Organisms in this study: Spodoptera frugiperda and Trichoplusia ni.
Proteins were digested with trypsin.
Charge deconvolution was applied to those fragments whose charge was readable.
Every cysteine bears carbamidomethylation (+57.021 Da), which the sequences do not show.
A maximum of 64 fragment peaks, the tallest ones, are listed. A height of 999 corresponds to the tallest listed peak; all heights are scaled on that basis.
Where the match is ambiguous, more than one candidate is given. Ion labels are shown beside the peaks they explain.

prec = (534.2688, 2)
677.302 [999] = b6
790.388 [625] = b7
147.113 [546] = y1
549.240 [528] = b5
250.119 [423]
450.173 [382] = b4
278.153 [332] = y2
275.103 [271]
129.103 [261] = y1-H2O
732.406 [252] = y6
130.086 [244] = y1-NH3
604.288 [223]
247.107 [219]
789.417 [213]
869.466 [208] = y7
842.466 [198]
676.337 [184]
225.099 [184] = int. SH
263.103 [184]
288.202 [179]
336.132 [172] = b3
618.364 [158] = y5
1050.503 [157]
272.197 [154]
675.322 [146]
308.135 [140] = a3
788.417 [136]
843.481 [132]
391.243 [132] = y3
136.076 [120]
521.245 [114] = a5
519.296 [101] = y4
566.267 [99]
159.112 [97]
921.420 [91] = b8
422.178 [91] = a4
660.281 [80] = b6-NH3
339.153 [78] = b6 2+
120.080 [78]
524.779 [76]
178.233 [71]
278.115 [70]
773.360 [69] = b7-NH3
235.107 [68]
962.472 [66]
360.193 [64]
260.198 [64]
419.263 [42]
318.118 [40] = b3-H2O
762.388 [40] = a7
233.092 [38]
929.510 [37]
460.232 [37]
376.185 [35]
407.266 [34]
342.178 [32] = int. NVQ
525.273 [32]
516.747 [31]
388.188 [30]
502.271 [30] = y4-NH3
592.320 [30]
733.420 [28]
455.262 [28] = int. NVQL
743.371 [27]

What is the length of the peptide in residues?
Length: 9 residues.

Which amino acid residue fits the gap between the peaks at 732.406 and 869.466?
The match is histidine (H): gap 137.060, residue mass 137.059.

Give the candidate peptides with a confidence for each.
[-17.0265]-QSHNVQLMK
Confidence in the match: 0.99
Not ruled out: nothing close

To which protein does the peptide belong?
Nuclear pore complex protein Nup98-Nup96 (LOC118280944, A0A9R0F2A6, Spodoptera frugiperda), residues 1082 to 1090; it is shared, with other genes numbering 2.

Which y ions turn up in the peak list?
y1, y2, y3, y4, y5, y6 and y7.